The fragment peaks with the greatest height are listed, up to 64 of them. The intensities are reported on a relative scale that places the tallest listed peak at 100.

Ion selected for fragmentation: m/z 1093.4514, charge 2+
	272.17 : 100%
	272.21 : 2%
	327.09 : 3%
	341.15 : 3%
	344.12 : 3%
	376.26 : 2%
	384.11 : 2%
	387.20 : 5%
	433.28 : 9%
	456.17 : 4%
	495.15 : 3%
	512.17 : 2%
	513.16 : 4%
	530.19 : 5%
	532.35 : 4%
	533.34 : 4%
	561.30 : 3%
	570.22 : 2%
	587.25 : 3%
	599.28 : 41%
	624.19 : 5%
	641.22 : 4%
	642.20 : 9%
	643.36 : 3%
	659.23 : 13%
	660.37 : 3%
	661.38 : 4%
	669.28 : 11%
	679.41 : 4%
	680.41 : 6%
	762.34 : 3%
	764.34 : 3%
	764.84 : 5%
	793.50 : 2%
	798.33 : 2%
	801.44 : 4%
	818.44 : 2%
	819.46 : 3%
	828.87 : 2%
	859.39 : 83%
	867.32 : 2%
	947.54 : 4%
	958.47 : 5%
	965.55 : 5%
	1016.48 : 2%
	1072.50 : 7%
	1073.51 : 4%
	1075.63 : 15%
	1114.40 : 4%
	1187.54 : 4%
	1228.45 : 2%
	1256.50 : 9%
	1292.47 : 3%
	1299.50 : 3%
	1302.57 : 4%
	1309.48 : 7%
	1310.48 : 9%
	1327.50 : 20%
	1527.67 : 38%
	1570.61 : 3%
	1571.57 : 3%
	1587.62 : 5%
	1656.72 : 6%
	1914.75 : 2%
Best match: NGGDGEEPQDDGGVPYPDDPR
P(correct): 99%
Modified residues: none; Formula: C89H128N26O39; Calculated monoisotopic mass: 2184.8832 Da; Error: +2.3 ppm; Taxon: Myxococcus xanthus
Fragment matches:
	272.17 : 100% y2
	272.21 : 2% unassigned
	327.09 : 3% b4-NH3
	341.15 : 3% int(PQD)
	344.12 : 3% b4
	376.26 : 2% unassigned
	384.11 : 2% b5-NH3
	387.20 : 5% y3
	433.28 : 9% unassigned
	456.17 : 4% int(PQDD)
	495.15 : 3% unassigned
	512.17 : 2% b6-H2O
	513.16 : 4% b6-NH3
	530.19 : 5% b6
	532.35 : 4% unassigned
	533.34 : 4% unassigned
	561.30 : 3% unassigned
	570.22 : 2% int(PQDDGG)
	587.25 : 3% unassigned
	599.28 : 41% y5
	624.19 : 5% unassigned
	641.22 : 4% b7-H2O
	642.20 : 9% b7-NH3
	643.36 : 3% unassigned
	659.23 : 13% b7
	660.37 : 3% unassigned
	661.38 : 4% unassigned
	669.28 : 11% unassigned
	679.41 : 4% unassigned
	680.41 : 6% unassigned
	762.34 : 3% y6
	764.34 : 3% y14++
	764.84 : 5% y14++ iso1
	793.50 : 2% unassigned
	798.33 : 2% unassigned
	801.44 : 4% unassigned
	818.44 : 2% unassigned
	819.46 : 3% unassigned
	828.87 : 2% y15++
	859.39 : 83% y7
	867.32 : 2% b9-NH3
	947.54 : 4% unassigned
	958.47 : 5% y8
	965.55 : 5% unassigned
	1016.48 : 2% unassigned
	1072.50 : 7% y10
	1073.51 : 4% unassigned
	1075.63 : 15% unassigned
	1114.40 : 4% b11
	1187.54 : 4% y11
	1228.45 : 2% b13
	1256.50 : 9% unassigned
	1292.47 : 3% unassigned
	1299.50 : 3% a14
	1302.57 : 4% y12
	1309.48 : 7% b14-H2O
	1310.48 : 9% b14-NH3
	1327.50 : 20% b14
	1527.67 : 38% y14
	1570.61 : 3% b16-NH3
	1571.57 : 3% unassigned
	1587.62 : 5% b16
	1656.72 : 6% y15
	1914.75 : 2% b19

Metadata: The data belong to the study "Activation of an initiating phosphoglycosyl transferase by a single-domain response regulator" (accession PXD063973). The sample analysed here came from Myxococcus xanthus DK 1622. Experimental condition: strain: DK1622 background; material: cells. Protease: trypsin. Tandem mass spectra were obtained on Orbitrap Exploris 480 by means of HCD fragmentation.